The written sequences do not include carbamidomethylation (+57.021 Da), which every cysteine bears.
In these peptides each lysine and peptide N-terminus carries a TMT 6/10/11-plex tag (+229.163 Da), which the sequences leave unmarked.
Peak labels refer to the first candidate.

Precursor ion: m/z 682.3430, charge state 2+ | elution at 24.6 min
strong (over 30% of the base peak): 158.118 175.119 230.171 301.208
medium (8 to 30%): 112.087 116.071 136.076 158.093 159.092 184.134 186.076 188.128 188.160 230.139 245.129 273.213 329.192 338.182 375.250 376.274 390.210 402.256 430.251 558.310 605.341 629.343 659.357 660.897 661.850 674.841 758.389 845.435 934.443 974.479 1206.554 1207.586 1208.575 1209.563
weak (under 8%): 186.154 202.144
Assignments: y1 +R = 175.119 | y3 +NT = 390.210 | y7 = 934.443 | b1 +A = 301.208 | b2 +E = 430.251 | b3 +Q = 558.310 | b4 +T = 659.357 | b5 +W = 845.435 | b6 +E = 974.479 | y1-NH3 = 158.093 | a1 = 273.213 | a2 = 402.256 | imm. R-NH3 = 112.087 | imm. W = 159.092 | whole tag = 230.171
Call: AEQTWENTR
Reliability: confident
Chemical formula: C55[13C]4H91N16[15N]O20 | Monoisotopic mass: 1362.6731 Da | Error: -1.2 ppm | Intensity explained: 51% | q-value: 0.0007 | Protein: Isoform 3 of Titin (Ttn, A2ASS6-3) | Position in protein: 3572-3580 | Taxon: Mus musculus

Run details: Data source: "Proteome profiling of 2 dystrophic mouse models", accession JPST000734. The biological material was derived from Mus musculus. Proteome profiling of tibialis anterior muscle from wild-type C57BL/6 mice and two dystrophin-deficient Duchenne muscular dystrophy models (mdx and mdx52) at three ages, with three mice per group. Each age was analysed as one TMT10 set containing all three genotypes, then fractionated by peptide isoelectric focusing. The proteins had been digested by trypsin. Precursors were fragmented using HCD; instrument: Q Exactive.